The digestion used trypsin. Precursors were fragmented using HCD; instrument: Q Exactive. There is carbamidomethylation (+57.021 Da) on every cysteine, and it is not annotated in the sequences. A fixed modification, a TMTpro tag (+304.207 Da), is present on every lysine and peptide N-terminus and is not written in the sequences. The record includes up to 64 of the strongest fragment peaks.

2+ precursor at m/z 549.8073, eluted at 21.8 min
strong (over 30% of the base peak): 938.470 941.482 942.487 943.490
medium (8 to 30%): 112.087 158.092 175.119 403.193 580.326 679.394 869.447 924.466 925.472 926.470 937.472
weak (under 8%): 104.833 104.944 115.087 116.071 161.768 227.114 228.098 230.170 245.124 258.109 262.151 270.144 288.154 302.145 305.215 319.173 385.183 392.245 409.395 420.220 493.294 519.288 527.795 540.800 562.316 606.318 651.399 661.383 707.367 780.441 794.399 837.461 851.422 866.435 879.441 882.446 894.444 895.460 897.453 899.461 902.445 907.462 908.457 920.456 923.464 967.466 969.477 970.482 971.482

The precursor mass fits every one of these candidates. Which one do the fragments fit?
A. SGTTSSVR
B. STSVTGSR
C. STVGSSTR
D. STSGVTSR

Candidate B. b and y ions matched to peaks: 3 for A, 13 for B, 5 for C and 9 for D.

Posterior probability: 0.99
Assignments: 112.087 Imm-R-NH3 | 158.092 y1-NH3 | 175.119 y1 | 245.124 y2-NH3 | 262.151 y2 | 270.144 int TSV-H2O | 288.154 int TSV | 302.145 y3-NH3 | 305.215 cleaved tag | 319.173 y3 | 392.245 b1 | 403.193 y4-NH3 | 420.220 y4 | 493.294 b2 | 519.288 y5 | 540.800 precursor-H2O²⁺ | 562.316 b3-H2O | 580.326 b3 | 606.318 y6 | 651.399 a4 | 661.383 b4-H2O | 679.394 b4 | 707.367 y7 | 780.441 b5 | 837.461 b6